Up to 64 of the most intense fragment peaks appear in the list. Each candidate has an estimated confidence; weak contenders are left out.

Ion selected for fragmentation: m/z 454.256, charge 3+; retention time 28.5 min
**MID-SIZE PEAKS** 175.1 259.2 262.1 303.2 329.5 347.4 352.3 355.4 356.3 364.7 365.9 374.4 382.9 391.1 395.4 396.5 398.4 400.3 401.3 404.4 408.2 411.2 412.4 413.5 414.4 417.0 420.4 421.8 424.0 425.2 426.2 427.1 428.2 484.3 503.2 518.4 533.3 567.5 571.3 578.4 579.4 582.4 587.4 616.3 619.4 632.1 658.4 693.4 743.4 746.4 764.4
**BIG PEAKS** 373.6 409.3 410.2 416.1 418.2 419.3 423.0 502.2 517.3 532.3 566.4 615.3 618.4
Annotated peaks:
ion	m/z
y(1) +R	175.1
y(2) +K	303.2
y(4) +TL	517.3
y(5) +T	618.4
y(6) +Q	746.4
y(6)^2	373.6
y(10)^3	416.1
b(4)	502.2
b(5) +I	615.3
b(6) +Q	743.4
b(7)^2 +T	423.0
b(4) iso1	503.2
b(5) iso1	616.3
y(5) iso1	619.4
Top candidate: DRETIQTTLKR
Assignment confidence: confident
PTMs: none
Formula: C56H101N19O20
Intensity explained: 33%
Neutral mass: 1359.746 Da
Order taken from the database: R2-T4, T8-L9

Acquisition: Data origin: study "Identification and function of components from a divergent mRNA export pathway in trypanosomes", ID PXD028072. Organism: Trypanosoma cruzi Dm28c. Digestion was done with trypsin. Data were collected on LTQ Orbitrap XL ETD. Fragment m/z values are accurate only to about 0.5.